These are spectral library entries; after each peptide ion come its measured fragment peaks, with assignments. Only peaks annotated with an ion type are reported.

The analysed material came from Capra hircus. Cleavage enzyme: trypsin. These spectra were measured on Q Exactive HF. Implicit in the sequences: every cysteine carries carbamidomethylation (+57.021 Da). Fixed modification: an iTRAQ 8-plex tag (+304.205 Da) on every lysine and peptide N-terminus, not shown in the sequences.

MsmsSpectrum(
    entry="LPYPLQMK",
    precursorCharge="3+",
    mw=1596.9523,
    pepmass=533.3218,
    mz_values=np.array([101.071, 104.053, 136.076, 183.149, 211.145, 233.129, 242.149, 260.106, 261.123, 390.297, 418.292, 451.314, 515.344, 582.355, 650.412, 678.408, 692.401, 693.390, 710.415, 757.444, 823.501, 888.547, 920.558]),
    intensity_values=np.array([11, 5, 3, 23, 9, 8, 1, 1, 3, 8, 100, 27, 5, 16, 11, 32, 4, 8, 5, 1, 3, 1, 2]),
    label=["imm(Q)", "imm(M)", "imm(Y)", "int PL-CO", "int PL", "int PY-CO", "int LQ", "int QM", "int PY", "a1", "b1", "y1", "b2", "y2", "a3", "b3", "y3-H2O", "y3-NH3", "y3", "b4-H2O", "y4", "b5", "y5"]
)
Match confidence: near certain, 99%

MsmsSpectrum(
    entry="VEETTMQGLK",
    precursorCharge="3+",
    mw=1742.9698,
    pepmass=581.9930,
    mz_values=np.array([101.071, 102.055, 104.053, 186.088, 260.106, 282.704, 305.208, 376.284, 404.277, 451.314, 505.324, 533.320, 564.395, 621.419, 634.371, 662.361, 731.461, 732.452, 745.399, 749.477, 763.413, 836.466, 846.447, 864.456, 995.489]),
    intensity_values=np.array([32, 33, 100, 9, 12, 6, 29, 11, 100, 99, 9, 75, 24, 57, 9, 61, 6, 23, 44, 11, 27, 8, 48, 34, 6]),
    label=["imm(Q)", "imm(E)", "imm(M)", "int QG", "int MQ", "y2^2+", "whole tag", "a1", "b1", "y1", "a2", "b2", "y2", "y3", "a3", "b3", "y4-H2O", "y4-NH3", "b4-H2O", "y4", "b4", "a5", "b5-H2O", "b5", "b6"]
)
Match confidence: near certain, 99%